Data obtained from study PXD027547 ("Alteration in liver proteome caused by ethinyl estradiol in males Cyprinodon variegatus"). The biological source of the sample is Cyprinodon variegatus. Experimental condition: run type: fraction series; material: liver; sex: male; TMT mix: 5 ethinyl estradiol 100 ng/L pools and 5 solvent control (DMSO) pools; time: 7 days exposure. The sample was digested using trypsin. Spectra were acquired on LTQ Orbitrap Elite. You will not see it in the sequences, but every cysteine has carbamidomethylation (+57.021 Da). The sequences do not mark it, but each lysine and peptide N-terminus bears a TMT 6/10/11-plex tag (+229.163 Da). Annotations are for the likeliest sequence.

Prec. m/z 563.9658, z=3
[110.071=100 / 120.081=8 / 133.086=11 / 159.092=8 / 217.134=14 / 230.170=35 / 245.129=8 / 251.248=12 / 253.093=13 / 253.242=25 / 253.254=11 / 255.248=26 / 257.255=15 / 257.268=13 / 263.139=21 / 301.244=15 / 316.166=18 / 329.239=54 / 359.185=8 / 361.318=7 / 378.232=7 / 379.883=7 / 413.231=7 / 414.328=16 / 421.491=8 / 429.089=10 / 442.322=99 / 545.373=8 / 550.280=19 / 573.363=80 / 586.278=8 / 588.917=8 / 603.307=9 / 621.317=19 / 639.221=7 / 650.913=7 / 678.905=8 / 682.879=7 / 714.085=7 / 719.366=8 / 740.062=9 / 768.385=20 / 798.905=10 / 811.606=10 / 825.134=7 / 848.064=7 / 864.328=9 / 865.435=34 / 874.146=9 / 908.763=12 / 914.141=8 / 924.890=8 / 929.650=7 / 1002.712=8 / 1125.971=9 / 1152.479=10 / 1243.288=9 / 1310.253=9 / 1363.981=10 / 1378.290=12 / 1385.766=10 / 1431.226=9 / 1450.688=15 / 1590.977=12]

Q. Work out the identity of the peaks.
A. 263.14 y2, 550.28 y4, 621.32 y5, 768.39 y6, 865.44 y7, 329.24 b1, 442.32 b2, 573.36 b3, 413.23 b5^2, 245.13 y2-18, 301.24 a1, 414.33 a2, 545.37 a3, 253.09 HD internal, 316.17 PFA internal, 359.19 AMR internal, 603.31 PFAMR internal, 110.07 H immonium, 120.08 F immonium, 230.17 whole tag

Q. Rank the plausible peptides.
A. VIMHDPFAMRPF
How sure: 99%

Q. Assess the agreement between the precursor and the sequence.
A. m/z (calc) = 563.9651; error = +1.3 ppm.

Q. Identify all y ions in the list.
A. y2, y4, y5, y6 and y7.

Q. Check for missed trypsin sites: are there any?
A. It has none.